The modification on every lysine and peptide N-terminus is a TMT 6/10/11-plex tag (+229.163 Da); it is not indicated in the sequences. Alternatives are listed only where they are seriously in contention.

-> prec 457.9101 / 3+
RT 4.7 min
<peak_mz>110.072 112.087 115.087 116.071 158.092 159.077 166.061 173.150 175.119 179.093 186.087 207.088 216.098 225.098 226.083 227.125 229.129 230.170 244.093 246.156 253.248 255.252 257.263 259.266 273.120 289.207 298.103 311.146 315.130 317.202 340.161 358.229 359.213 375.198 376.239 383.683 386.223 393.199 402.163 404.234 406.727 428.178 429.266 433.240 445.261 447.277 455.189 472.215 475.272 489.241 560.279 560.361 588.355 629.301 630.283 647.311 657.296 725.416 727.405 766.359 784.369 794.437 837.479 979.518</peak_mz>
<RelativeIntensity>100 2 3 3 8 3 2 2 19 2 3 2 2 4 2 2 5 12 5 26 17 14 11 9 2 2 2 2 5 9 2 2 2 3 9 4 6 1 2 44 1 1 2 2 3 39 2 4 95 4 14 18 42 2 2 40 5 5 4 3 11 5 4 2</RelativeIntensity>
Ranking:
#1 SSAIHSANEAR (high, 99%)
Mods: only the fixed ones | Elemental formula: C53[13C]4H95N18[15N]O20 | Error: -1.5 ppm | Matched intensity: 85% | Cleavages seen: 10 of 10 | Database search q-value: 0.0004 | Protein: Uncharacterized protein (KIW84_074098, A0A9D4VSV0) | Protein positions: 933-943 | Organism: Pisum sativum
What each peak is: 175.119 y1, 246.156 y2, 375.198 y3, 489.241 y4, 560.279 y5, 647.311 y6, 784.369 y7, 317.202 b1, 404.234 b2, 475.272 b3, 588.355 b4, 725.416 b5, 406.727 b6^2, 158.092 y1-NH3, 229.129 y2-NH3, 472.215 y4-NH3, 629.301 y6-H2O, 630.283 y6-NH3, 766.359 y7-H2O, 383.683 y7-H2O^2, 386.223 b2-H2O, 794.437 b6-H2O, 433.240 b7-H2O^2, 979.518 b8-H2O, 289.207 a1, 376.239 a2, 447.277 a3, 560.361 a4, 159.077 internal SA, 186.087 internal AN, 207.088 internal HS-H2O, 216.098 internal NE-CO, 225.098 internal HS, 226.083 internal NE-H2O, 244.093 internal NE, 273.120 internal SAN, 315.130 internal ANE, 402.163 internal SANE, 110.072 H immonium, 112.087 R-NH3 immonium, 230.170 cleaved tag

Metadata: The sample material stems from Lathyrus oleraceus subsp. oleraceus. Conditions of this sample: material: seed protein isolate. Protein digestion was performed with trypsin. Instrument: Q Exactive.